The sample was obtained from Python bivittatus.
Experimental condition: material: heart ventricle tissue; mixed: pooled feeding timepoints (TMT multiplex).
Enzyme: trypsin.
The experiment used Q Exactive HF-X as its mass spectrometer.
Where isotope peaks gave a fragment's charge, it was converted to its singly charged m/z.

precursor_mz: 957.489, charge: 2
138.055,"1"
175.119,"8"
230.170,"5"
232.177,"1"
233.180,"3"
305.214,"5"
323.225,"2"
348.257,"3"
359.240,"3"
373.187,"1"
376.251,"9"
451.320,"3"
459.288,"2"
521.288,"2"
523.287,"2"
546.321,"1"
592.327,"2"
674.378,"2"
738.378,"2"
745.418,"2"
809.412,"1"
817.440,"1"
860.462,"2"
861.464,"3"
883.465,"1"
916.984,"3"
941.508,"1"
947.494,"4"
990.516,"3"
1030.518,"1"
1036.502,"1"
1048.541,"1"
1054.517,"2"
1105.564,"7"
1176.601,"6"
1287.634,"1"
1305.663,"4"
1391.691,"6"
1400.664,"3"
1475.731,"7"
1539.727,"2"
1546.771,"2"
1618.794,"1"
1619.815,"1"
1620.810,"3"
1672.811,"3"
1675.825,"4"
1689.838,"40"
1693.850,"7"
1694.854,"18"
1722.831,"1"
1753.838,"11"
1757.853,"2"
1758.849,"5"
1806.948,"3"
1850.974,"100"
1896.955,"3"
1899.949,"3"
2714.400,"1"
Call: [TMTpro]-AM[Oxidation]SQAGTSPFQEAIR (prob. 99%)
Mods: a TMTpro tag on the N-terminus and oxidation on M2 | Calculated monoisotopic mass: 1912.9638 Da | Backbone bonds with an ion: 9 of 14 | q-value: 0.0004 | From protein: UTP--glucose-1-phosphate uridylyltransferase (UGP2, A0A9F5J0M0) | Residues: 39-53 | Measured neutral mass: 1912.963 Da | Stretches of unproven order: S3-Q4, P9-E12, A13-I14
Assignments: {"y1": 175.119, "y3": 359.240, "y7": 860.462, "y8": 947.494, "y9": 1048.541, "y10": 1105.564, "y11": 1176.601, "y13": 1391.691, "b1": 376.251, "b2": 523.287, "b4": 738.378, "b5": 809.412, "b8": 1054.517, "y12-NH3": 1287.634, "b2-CH4SO": 459.288, "b3-CH4SO": 546.321, "b4-CH4SO": 674.378, "b5-CH4SO": 745.418, "b8-CH4SO": 990.516, "b8-H2O": 1036.502, "b14-NH3": 1722.831, "a1": 348.257, "whole tag": 305.214}